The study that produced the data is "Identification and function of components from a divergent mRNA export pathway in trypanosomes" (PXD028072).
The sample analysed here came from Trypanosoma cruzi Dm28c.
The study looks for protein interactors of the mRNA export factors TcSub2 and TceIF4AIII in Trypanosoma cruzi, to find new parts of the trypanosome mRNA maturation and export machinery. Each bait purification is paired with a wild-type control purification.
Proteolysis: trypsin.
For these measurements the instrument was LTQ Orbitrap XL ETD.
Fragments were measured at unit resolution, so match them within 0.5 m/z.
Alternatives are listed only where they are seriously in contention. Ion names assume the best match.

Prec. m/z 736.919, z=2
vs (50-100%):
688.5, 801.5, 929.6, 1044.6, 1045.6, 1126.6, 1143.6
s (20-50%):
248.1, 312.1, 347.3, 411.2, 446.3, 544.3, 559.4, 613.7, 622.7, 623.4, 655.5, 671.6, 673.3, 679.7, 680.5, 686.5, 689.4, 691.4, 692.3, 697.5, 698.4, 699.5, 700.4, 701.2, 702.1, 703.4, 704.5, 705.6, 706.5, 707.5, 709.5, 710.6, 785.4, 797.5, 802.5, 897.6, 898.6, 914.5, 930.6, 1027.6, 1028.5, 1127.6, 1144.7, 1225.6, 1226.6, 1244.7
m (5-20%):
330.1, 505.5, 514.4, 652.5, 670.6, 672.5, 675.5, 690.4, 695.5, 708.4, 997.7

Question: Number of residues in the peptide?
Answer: The peptide is 13 residues long.

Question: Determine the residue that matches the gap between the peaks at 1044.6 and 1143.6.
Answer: That is a gap of 99.0, so it matches valine (V) (residue mass 99.1).

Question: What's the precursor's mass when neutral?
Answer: Mass (neutral) 1471.823 Da, computed as (m/z − 1.00728) × 2.

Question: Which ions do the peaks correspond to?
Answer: y2 +TK at 248.1, y3 +V at 347.3, y4 +V at 446.3, y5 +I at 559.4, y6 +E at 688.5, y7 +I at 801.5, y8 +K at 929.6, y9 +D at 1044.6, y10 +V at 1143.6, y11 +T at 1244.7, b3 +NNT at 330.1, b5 +VD at 544.3, b7 +KI at 785.4, b8 +E at 914.5, b9 +I at 1027.6, b10 +V at 1126.6, b11 +V at 1225.6, b3-H2O at 312.1, b4-H2O at 411.2, y6 isotope at 689.4, y7 isotope at 802.5, y8 isotope at 930.6, b9 isotope at 1028.5, y9 isotope at 1045.6, b10 isotope at 1127.6, y10 isotope at 1144.7, b11 isotope at 1226.6

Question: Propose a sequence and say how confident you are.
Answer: NNTVDKIEIVVTK
Est. probability: 99%